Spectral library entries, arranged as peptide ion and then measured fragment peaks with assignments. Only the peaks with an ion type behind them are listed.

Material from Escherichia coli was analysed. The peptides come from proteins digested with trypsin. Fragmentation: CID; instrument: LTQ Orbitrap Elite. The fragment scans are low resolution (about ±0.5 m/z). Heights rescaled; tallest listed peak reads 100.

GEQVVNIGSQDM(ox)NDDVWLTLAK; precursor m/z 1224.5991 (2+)
BEGIN PEAKS
> 432.11 23.3 (y4)
> 545.27 25.9 (y5)
> 610.23 10.3 (b6-NH3)
> 723.30 60.0 (b7-NH3)
> 724.41 14.6 (b7-NH3+i)
> 731.20 23.5 (y6)
> 740.31 35.9 (b7)
> 1012.50 12.0 (b10)
> 1017.73 9.9 (y18^2)
> 1122.52 15.9 (y20-H2O^2)
> 1174.57 19.2 (y10)
> 1436.47 32.2 (y12)
> 1437.64 11.9 (y12+i)
> 1564.65 12.3 (y13)
> 1651.66 18.0 (y14)
> 1708.61 100.0 (y15)
> 1709.49 38.8 (y15+i)
> 1821.76 18.3 (y16)
> 1935.59 33.4 (y17)
> 1936.69 15.7 (y17+i)
END PEAKS
Assignment confidence: 0.98